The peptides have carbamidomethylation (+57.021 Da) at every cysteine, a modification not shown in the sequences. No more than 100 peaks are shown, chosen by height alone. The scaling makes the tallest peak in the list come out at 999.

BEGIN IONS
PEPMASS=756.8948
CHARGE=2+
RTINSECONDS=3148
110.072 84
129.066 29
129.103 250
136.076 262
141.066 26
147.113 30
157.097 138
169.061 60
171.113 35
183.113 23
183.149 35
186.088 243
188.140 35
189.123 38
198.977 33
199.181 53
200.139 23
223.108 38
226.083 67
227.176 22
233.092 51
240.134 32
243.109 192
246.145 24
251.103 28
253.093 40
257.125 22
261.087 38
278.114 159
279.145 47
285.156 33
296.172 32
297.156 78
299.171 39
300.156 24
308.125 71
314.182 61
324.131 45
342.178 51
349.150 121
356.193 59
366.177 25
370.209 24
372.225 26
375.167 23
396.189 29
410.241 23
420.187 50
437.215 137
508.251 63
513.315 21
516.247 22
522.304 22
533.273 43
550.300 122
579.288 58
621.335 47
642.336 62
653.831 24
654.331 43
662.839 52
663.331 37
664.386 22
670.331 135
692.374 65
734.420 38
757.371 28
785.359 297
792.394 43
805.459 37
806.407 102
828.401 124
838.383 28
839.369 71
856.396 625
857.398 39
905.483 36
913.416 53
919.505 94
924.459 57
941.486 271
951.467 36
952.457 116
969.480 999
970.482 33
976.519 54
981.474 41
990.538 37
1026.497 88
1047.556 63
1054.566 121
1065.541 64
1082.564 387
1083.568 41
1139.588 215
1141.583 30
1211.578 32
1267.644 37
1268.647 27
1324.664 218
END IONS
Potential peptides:
1) YNAALHDALLGQGVA, 99%
Modified residues: none
Calculated mass: 1511.7732 Da
Intensity explained: 74%
Cleavages seen: 12 of 14
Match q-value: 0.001
Neutral mass: 1511.775 Da
Peptide ends: one end was not made by the enzyme
Residues the ladder does not order: Y1-N2, V14-A15
Ions assigned: y(2) (189.123); y(3) (246.145); b(2) (278.114); b(3) (349.150); b(4) (420.187); b(5) (533.273); b(6) (670.331); b(7) (785.359); b(8) (856.396); b(9) (969.480); b(10) (1082.564); b(11) (1139.588); b(12) (1267.644); b(13) (1324.664); b(13)²⁺ (662.839); y(2)-H2O (171.113); y(4)-H2O (356.193); b(2)-NH3 (261.087); b(5)-NH3 (516.247); b(8)-H2O (838.383); b(8)-NH3 (839.369); b(9)-H2O (951.467); b(9)-NH3 (952.457); b(10)-NH3 (1065.541); b(13)-H2O²⁺ (653.831); a(6) (642.336); a(8) (828.401); a(9) (941.486); a(10) (1054.566); GV-CO internal (129.103); GV internal (157.097); NA internal (186.088); LL-CO internal (199.181); LL internal (227.176); GQG internal (243.109); HD internal (253.093); NAA internal (257.125); QGV internal (285.156); LGQ internal (299.171); DAL internal (300.156); HDA internal (324.131); GQGV internal (342.178); LHD internal (366.177); NAAL internal (370.209); ALHD internal (437.215); Imm-H (110.072); Imm-Y (136.076); b(8) M+1 (857.398); b(9) M+1 (970.482); b(10) M+1 (1083.568); b(12) M+1 (1268.647)

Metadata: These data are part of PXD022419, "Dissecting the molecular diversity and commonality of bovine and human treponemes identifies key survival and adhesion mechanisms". The sample was digested using trypsin. For these measurements the instrument was Q Exactive.